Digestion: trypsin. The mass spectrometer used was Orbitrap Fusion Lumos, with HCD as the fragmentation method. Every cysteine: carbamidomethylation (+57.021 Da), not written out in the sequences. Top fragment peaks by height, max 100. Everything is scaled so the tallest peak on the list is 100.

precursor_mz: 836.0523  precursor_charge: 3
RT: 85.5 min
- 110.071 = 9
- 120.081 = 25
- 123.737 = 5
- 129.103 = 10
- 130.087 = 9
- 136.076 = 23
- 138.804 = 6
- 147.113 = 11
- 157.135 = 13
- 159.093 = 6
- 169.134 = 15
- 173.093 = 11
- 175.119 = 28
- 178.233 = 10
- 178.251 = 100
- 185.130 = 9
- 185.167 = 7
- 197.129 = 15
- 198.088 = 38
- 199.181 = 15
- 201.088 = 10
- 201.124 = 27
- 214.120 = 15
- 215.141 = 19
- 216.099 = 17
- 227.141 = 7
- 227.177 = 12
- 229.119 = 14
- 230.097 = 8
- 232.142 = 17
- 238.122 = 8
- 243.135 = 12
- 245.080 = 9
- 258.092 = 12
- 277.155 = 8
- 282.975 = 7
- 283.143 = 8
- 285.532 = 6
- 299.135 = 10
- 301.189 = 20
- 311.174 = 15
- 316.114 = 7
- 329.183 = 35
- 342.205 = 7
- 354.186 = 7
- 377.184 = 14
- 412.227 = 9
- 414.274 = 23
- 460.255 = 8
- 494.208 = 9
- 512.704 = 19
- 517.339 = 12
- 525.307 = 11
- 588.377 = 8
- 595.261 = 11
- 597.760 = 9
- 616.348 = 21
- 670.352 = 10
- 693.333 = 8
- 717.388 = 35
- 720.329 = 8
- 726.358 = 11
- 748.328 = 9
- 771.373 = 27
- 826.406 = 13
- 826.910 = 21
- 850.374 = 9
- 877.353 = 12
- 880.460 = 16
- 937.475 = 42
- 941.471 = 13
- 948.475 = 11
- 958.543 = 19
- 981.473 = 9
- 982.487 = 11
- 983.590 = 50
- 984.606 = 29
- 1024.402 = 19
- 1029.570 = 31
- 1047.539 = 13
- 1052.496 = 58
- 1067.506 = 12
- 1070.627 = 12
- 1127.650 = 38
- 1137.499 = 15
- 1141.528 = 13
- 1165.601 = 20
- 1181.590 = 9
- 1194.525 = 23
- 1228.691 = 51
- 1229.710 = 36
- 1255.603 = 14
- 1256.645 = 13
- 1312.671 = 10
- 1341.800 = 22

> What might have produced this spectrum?
TAMSHGYEM[+15.9949]IGFLDGYTGVVEGR
ID confidence: 98%

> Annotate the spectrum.
1052.496 -> y10 | 937.475 -> y9 | 717.388 -> y7 | 175.119 -> y1 | 120.081 -> imm F | 136.076 -> imm Y | 1194.525 -> y22-NH3 2+ | 616.348 -> y6 | 1165.601 -> y11 | 1024.402 -> b9 | 512.704 -> b9 2+ | 232.142 -> y2 | 880.460 -> y8 | 1137.499 -> b10 | 877.353 -> b8 | 173.093 -> b2 | 1312.671 -> y12 | 748.328 -> b7 | 981.473 -> y18-NH3 2+ | 110.071 -> imm H | 597.760 -> b11 2+ | 460.255 -> y4
Likely co-fragmented peptide: GSAILTGSPGQLASALVK, 2+, precursor 835.48. Ions: 147.113 -> y1 | 216.099 -> b3 | 329.183 -> b4 | 517.339 -> y5 | 588.377 -> y6 | 983.590 -> y10 | 1070.627 -> y11 | 1127.650 -> y12